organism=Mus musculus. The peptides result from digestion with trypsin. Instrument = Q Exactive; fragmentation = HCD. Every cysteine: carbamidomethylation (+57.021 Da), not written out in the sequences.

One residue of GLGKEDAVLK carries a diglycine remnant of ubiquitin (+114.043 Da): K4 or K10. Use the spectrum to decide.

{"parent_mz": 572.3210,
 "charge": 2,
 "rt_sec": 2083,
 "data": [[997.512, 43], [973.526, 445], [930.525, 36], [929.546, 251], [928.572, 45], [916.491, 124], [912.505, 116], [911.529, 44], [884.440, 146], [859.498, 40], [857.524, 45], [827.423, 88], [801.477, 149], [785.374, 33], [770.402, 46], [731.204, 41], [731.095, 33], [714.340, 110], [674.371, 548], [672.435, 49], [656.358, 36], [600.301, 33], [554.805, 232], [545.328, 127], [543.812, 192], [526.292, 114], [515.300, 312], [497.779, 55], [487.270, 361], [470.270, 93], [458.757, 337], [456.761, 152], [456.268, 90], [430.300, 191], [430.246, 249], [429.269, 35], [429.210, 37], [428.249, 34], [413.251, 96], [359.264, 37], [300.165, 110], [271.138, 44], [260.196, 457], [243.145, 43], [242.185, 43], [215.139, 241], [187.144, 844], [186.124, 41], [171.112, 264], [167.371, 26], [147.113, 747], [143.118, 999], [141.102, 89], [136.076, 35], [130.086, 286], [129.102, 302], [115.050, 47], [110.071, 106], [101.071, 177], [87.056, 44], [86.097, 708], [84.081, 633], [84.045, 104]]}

The site turns out to be K4: GLGK[+114.0429]EDAVLK. The signal assigned to y1 at 147.113, y2 at 260.196 and y6 at 674.371 is compatible with K4 and not with K10.

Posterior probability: 99%
Identified fragments:
E-H2O immonium	84.05
K-NH3 immonium	84.08
L/I immonium	86.10
y1-H2O	129.10
y1-NH3	130.09
a2	143.12
y1	147.11
b2	171.11
y2-H2O	242.19
y2	260.20
b5(2+)	300.17
y3	359.26
internal-LGK[+114.0429]	413.25
internal-GK[+114.0429]E	429.21
y4	430.30
y7(2+)	458.76
b4	470.27
y8(2+)	487.27
y9(2+)	543.81
y5	545.33
y6-H2O	656.36
y6	674.37
b6	714.34
b7	785.37
b8	884.44
y8	973.53